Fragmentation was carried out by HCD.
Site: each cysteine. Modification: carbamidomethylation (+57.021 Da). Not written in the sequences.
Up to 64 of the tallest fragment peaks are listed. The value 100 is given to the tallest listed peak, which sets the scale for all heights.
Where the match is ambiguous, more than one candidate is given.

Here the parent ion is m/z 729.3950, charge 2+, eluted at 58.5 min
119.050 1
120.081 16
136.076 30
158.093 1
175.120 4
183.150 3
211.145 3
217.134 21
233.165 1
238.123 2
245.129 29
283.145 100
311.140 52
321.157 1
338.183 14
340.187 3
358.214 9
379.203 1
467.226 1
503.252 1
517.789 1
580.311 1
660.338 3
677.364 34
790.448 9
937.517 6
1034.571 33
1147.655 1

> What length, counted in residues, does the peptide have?
Length: 11 residues.

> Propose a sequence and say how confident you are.
YFIPFLPLEYR (99%)

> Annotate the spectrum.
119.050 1 ?
120.081 16 immonium F
136.076 30 immonium Y
158.093 1 y1-NH3
175.120 4 y1
183.150 3 int(IP-CO)
211.145 3 int(IP)
217.134 21 int(PF-CO)
233.165 1 ?
238.123 2 ?
245.129 29 int(PF)
283.145 100 a2
311.140 52 b2
321.157 1 y2-NH3
338.183 14 y2
340.187 3 int(PLE)
358.214 9 int(FIP)
379.203 1 ?
467.226 1 y3
503.252 1 int(PLEY)
517.789 1 y8(2+)
580.311 1 y4
660.338 3 y5-NH3
677.364 34 y5
790.448 9 y6
937.517 6 y7
1034.571 33 y8
1147.655 1 y9

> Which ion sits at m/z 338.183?
At m/z 338.183 the ion is y2, which denotes the last 2 residues (YR), charge 1+.